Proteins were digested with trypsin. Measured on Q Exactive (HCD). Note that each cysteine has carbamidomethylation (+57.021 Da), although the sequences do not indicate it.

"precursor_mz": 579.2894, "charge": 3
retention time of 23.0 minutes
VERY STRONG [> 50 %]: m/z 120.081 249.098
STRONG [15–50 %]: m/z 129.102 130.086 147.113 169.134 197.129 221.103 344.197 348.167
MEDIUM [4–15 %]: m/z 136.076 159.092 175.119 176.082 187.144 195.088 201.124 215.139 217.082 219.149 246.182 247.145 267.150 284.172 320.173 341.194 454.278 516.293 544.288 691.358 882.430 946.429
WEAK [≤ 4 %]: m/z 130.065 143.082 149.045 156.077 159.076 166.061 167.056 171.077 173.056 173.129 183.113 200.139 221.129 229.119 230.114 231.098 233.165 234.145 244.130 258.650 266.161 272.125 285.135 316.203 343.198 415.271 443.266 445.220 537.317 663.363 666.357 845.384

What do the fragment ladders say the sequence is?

Precursor (3+) at m/z 579.2894: neutral mass 1734.846 Da.

Stepping through the y ions from the C-terminus, beginning from water plus a proton (19.018):
y1 147.113: +128.095 = K
y2 284.172: +137.059 = H
y3 341.194: +57.022 = G
y4 454.278: +113.084 = L/I
y 845.384: +391.106 = an unread stretch
y 946.429: +101.045 = T
What is left from the last y ion to MH+: 789.42 = an unread stretch

Here is the b series, read from the N-terminus and starting from a proton (1.007):
b2 249.098: +248.091 = possibly M(+15.99) + T
b3 348.167: +99.069 = V
b4 445.220: +97.053 = P
b5 544.288: +99.068 = V
b6 691.358: +147.070 = F

b 691.358 plus y 946.429 differs from the neutral mass plus two protons by 99.07 = V

So far the sequence reads <gap 248.091>VPVFVT<gap 391.106>LGHK, with masses in place of the unread parts. I and L are not distinguished.

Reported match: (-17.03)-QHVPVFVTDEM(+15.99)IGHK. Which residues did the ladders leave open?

248.091: (-17.03)-QH, 248.091 by calculation
391.106: DEM(+15.99), 391.105 by calculation
Peptide mass: 1734.840 Da (calculated).

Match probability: 0.99
Fragment matches:
147.113 y1+
284.172 y2+
341.194 y3+
454.278 y4+
845.384 y7+
946.429 y8+
249.098 b2+
348.167 b3+
445.220 b4+
544.288 b5+
691.358 b6+
129.102 y1-H2O+
130.086 y1-NH3+
266.161 y2-H2O+
537.317 y5-CH4SO+
666.357 y6-CH4SO+
882.430 y8-CH4SO+
221.103 a2+
320.173 a3+
516.293 a5+
663.363 a6+
169.134 internal VP-CO
173.129 internal VT-CO
183.113 internal VT-H2O
195.088 internal GH
197.129 internal VP
201.124 internal VT
217.082 internal TD
219.149 internal VF-CO
247.145 internal VF
344.197 internal PVF
443.266 internal VPVF
120.081 Imm-F